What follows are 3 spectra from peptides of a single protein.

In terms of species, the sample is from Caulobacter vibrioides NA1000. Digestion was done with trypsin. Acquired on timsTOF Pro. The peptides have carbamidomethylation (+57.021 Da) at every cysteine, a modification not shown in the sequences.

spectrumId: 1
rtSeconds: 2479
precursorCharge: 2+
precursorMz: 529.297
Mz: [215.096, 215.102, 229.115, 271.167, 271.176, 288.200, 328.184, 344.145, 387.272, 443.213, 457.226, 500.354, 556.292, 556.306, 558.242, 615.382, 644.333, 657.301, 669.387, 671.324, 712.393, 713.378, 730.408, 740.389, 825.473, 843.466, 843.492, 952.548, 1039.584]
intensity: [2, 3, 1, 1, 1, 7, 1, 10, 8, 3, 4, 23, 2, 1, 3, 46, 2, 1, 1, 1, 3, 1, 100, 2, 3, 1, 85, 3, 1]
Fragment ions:
| m/z | ion |
|---|---|
| 288.200 | y2 +LR |
| 387.272 | y3 +V |
| 500.354 | y4 +L |
| 615.382 | y5 +D |
| 730.408 | y6 +D |
| 843.492 | y7 +I |
| 215.102 | b2 +DV |
| 328.184 | b3 +I |
| 443.213 | b4 +D |
| 558.242 | b5 +D |
| 671.324 | b6 +L |
| 271.176 | y2-NH3 |
| 712.393 | y6-H2O |
| 713.378 | y6-NH3 |
| 825.473 | y7-H2O |
| 344.145 | internal IDD |
| 457.226 | internal IDDL |
Likeliest peptide: DVIDDLVLR - 99%

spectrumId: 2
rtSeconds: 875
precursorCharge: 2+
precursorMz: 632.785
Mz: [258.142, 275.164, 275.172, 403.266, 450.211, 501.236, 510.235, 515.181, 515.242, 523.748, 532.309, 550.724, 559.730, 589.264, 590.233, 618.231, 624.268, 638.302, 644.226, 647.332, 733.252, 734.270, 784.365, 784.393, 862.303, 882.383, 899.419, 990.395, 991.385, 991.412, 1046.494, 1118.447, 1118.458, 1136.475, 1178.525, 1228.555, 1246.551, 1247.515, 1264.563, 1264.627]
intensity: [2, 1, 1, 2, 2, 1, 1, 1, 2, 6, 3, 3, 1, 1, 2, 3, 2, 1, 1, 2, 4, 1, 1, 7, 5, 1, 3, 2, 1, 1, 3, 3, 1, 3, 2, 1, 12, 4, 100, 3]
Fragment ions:
| m/z | ion |
|---|---|
| 275.172 | y2 +QK |
| 403.266 | y3 +K |
| 532.309 | y4 +E |
| 647.332 | y5 +D |
| 784.393 | y6 +H |
| 899.419 | y7 +D |
| 450.211 | y7 2+ |
| 1046.494 | y8 +F |
| 523.748 | y8 2+ |
| 589.264 | y9 2+ +M |
| 618.231 | b5 |
| 733.252 | b6 +D |
| 862.303 | b7 +E |
| 990.395 | b8 +K |
| 1118.458 | b9 +Q |
| 559.730 | b9 2+ |
| 258.142 | y2-NH3 |
| 882.383 | y7-NH3 |
| 515.242 | y8-NH3 2+ |
| 550.724 | b9-H2O 2+ |
| 590.233 | a5 |
| 624.268 | prec-NH3 2+ |
| 1264.563 | prec |
Likeliest peptide: SMFDHDEKQK - 99%

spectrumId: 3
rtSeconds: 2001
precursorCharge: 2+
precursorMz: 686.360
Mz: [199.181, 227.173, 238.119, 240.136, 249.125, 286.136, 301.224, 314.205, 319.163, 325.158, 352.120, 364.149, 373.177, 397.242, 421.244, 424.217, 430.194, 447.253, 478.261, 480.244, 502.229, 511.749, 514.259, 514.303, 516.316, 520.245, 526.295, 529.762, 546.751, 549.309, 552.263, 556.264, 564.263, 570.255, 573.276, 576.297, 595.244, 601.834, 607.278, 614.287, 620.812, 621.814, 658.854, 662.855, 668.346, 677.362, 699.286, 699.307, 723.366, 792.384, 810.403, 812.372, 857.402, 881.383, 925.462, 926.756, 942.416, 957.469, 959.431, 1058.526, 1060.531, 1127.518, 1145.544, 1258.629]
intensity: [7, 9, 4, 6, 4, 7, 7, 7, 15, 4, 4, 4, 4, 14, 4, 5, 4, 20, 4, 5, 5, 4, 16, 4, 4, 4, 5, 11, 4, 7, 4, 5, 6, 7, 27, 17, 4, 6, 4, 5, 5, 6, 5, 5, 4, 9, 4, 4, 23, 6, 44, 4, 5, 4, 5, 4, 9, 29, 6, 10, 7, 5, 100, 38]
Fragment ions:
| m/z | ion |
|---|---|
| 319.163 | y3 +DGK |
| 447.253 | y4 +K |
| 576.297 | y5 +E |
| 723.366 | y6 +F |
| 810.403 | y7 +S |
| 957.469 | y8 +F |
| 1058.526 | y9 +T |
| 529.762 | y9 2+ |
| 1145.544 | y10 +S |
| 573.276 | y10 2+ |
| 1258.629 | y11 +L |
| 227.173 | b2 +LL |
| 314.205 | b3 +S |
| 925.462 | b8 |
| 792.384 | y7-H2O |
| 1127.518 | y10-H2O |
| 564.263 | y10-H2O 2+ |
| 620.812 | y11-H2O 2+ |
| 397.242 | b4-H2O |
| 199.181 | a2 |
| 677.362 | prec-H2O 2+ |
| 249.125 | internal TF |
| 364.149 | internal SFE |
| 430.194 | internal EKDG |
Likeliest peptide: LLSTFSFEKDGK - 99%

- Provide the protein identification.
  Protein translocase subunit SecA (secA, B8H392).

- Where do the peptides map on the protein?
  SMFDHDEKQK (250-259), LLSTFSFEKDGK (458-469), DVIDDLVLR (694-702).

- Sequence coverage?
  The protein has 923 residues and they cover 31 of them (3%).